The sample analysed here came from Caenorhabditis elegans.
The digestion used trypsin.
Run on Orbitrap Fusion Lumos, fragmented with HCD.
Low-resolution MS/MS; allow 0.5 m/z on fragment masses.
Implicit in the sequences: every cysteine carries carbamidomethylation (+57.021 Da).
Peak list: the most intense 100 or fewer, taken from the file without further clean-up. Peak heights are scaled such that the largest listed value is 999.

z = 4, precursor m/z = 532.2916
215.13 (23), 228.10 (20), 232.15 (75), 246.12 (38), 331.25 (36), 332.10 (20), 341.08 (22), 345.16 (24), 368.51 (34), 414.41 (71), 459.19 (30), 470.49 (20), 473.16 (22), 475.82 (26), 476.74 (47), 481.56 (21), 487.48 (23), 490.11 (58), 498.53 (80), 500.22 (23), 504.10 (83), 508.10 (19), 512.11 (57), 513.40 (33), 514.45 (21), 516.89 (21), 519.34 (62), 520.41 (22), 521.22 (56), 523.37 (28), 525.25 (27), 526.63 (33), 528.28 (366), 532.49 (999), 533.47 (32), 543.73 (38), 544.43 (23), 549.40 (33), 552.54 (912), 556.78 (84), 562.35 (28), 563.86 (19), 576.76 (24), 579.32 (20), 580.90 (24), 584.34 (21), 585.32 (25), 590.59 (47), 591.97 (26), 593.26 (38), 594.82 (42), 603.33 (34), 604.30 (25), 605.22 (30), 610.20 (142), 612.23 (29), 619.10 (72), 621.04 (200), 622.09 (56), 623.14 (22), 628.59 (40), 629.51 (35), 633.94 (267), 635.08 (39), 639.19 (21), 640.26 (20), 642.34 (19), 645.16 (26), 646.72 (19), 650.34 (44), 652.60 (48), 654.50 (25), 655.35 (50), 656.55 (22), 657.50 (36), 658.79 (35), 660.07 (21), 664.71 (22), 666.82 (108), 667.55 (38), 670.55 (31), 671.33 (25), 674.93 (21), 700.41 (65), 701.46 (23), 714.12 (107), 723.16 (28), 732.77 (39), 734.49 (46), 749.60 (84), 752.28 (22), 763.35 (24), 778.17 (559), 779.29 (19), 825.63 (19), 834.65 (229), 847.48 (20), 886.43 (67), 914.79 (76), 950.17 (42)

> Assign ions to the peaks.
y2 at 246.12; y3 at 345.16; b4 at 459.19; y9(2+) at 504.10; y10(2+) at 552.54; y15(3+) at 556.78; y5 at 593.26; y16(3+) at 610.20; y11(2+) at 621.04; y17(3+) at 633.94; y18(3+) at 666.82; b7 at 700.41; b7 M+1 at 701.46; y12(2+) at 714.12; y13(2+) at 749.60; y7 at 763.35; y14(2+) at 778.17; y15(2+) at 834.65; b8 at 886.43; y16(2+) at 914.79

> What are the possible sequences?
1. KVACIGAWHPSRVAFTVAR | almost certain

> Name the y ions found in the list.
y2, y3, y5, y7, y9, y10, y11, y12, y13, y14, y15, y16, y17 and y18.

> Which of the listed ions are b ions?
b4, b7 and b8.

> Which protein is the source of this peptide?
Large ribosomal subunit protein uL3 (rpl-3, P50880), residues 250 to 268.

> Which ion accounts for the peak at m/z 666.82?
Identity of m/z 666.82: y18(3+) - the last 18 residues (VACIGAWHPSRVAFTVAR), charge 3+.